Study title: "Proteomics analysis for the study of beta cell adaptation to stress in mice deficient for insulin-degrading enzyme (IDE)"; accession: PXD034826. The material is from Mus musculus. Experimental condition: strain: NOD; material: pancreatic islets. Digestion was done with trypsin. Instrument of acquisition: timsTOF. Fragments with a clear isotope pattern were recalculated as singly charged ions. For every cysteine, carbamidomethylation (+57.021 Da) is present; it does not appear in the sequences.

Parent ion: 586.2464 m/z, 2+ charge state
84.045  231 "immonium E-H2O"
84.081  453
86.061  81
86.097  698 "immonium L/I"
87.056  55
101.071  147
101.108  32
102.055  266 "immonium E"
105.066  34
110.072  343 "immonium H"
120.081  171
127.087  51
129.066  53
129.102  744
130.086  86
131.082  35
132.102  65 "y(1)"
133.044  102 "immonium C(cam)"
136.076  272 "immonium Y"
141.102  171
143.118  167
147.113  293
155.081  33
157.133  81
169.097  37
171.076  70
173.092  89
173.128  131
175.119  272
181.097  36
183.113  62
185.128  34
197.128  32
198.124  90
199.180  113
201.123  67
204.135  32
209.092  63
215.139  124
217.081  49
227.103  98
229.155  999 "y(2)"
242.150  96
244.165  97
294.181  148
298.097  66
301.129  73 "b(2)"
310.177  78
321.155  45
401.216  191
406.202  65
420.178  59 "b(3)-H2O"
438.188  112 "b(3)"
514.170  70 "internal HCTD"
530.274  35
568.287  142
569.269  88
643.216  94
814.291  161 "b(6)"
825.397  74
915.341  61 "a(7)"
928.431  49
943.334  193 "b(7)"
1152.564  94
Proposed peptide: YHHCTDEPL - 0.98
Mods: only the fixed ones
Calculated monoisotopic mass: 1170.4764 Da
Error: +1.6 ppm
Matched intensity: 40%
Cleavages seen: 5 of 8
Source protein: Asparagine synthetase [glutamine-hydrolyzing] (Asns, Q61024)
Position in protein: 204-212